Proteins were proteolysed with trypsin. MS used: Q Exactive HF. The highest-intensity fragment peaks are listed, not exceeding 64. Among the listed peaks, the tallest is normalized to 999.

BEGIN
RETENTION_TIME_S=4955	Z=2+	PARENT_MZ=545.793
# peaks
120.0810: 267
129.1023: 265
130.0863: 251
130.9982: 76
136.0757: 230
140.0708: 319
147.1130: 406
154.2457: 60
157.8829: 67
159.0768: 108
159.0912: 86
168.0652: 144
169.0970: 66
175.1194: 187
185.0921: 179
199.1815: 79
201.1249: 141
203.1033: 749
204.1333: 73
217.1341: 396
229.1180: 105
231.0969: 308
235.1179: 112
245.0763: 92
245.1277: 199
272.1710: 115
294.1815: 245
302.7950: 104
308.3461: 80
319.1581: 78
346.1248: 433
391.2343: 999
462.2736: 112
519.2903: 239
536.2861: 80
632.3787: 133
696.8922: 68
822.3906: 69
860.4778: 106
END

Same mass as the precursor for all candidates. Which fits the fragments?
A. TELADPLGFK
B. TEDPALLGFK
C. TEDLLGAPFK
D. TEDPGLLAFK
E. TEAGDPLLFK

Which one? C, TEDLLGAPFK. b and y ions with a match: 4 for A, 5 for B, 9 for C, 5 for D and 4 for E.

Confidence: confident
Interpreted peaks: y3 = 391.2343, a2 = 203.1033, b3 = 346.1248, y1 = 147.1130, internal-PF-CO = 217.1341, b2 = 231.0969, immonium F = 120.0810, y1-H2O = 129.1023, y1-NH3 = 130.0863, y2 = 294.1815, y5 = 519.2903, internal-PF = 245.1277, internal-DL-CO = 201.1249, y6 = 632.3787, y4 = 462.2736, y8 = 860.4778, internal-DL = 229.1180, internal-ED = 245.0763, internal-AP = 169.0970